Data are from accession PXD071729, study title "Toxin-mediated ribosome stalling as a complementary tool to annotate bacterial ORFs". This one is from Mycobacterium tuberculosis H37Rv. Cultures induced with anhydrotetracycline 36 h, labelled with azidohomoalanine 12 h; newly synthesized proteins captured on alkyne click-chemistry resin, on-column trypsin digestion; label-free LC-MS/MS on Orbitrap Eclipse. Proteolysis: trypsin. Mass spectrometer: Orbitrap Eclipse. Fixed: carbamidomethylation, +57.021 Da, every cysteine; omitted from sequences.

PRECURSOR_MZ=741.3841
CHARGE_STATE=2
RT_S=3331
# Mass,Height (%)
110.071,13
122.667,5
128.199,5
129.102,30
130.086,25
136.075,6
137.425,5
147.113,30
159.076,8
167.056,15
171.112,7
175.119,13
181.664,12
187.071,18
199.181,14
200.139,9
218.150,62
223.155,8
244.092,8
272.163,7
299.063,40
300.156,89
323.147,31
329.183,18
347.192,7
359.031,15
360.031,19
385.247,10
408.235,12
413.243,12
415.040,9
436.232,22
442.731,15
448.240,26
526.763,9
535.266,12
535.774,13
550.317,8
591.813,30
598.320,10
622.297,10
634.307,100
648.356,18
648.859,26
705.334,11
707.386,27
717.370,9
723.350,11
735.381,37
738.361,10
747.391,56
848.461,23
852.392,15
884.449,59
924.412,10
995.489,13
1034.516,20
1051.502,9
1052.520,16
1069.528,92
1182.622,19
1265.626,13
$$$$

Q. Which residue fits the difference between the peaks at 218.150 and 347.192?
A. The residue matching the gap of 129.042 is glutamate (E), residue mass 129.043.

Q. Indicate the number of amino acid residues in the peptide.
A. It has 14 residues.

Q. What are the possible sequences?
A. ADLIGQHIGETEAK
Assignment confidence: 99%
Other contenders: none found

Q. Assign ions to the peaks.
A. 110.07: imm H | 129.10: y1-H2O | 130.09: y1-NH3 | 147.11: y1 | 159.08: a2 | 171.11: IG internal | 187.07: b2 | 200.14: y2-H2O | 218.15: y2 | 272.16: a3 | 300.16: b3 | 323.15: GQH internal | 329.18: y3-H2O | 347.19: y3 | 385.25: a4 | 413.24: b4 | 436.23: IGQH internal | 442.73: y8^2 | 448.24: y4 | 535.27: y10^2 | 591.81: y11^2 | 598.32: b6 | 634.31: y6 | 648.36: y12^2 | 648.86: y12^2 M+1 | 707.39: a7 | 717.37: b7-H2O | 735.38: b7 | 747.39: y7 | 848.46: b8 | 884.45: y8 | 995.49: y9-NH3 | 1034.52: b10 | 1069.53: y10 | 1182.62: y11

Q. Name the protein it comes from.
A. ESX-3 secretion system protein EccA3 (eccA3, P9WPI3), residues 419 to 432.

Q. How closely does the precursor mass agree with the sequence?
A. The calculated m/z is 741.3834, so the error is +1.0 ppm.